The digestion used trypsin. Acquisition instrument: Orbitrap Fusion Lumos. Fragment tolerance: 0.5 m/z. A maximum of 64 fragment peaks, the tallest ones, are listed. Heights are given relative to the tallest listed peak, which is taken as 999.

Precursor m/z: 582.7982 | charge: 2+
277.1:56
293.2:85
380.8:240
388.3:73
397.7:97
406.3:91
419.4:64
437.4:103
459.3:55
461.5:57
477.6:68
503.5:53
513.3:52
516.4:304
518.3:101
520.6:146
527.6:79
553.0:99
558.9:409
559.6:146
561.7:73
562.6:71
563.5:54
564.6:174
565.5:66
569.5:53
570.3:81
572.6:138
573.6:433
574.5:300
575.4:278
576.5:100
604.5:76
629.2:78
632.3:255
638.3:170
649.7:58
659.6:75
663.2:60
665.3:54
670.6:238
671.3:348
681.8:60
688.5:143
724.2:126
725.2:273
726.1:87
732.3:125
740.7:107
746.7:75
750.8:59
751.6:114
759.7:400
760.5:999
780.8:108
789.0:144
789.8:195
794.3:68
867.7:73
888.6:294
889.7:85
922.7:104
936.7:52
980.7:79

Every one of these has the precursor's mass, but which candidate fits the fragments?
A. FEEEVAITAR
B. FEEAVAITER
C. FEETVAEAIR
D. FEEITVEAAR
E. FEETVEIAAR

Choice B, FEEAVAITER. Matched b and y ions per candidate: 4 for A, 9 for B, 5 for C, 4 for D and 5 for E.

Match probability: 99%
Fragment matches: 760.5 b7, 573.6 parent-H2O++, 759.7 y7, 888.6 y8, 670.6 y6-H2O, 688.5 y6, 518.3 y4, 406.3 b3, 889.7 y8 isotope, 277.1 b2, 459.3 b4-H2O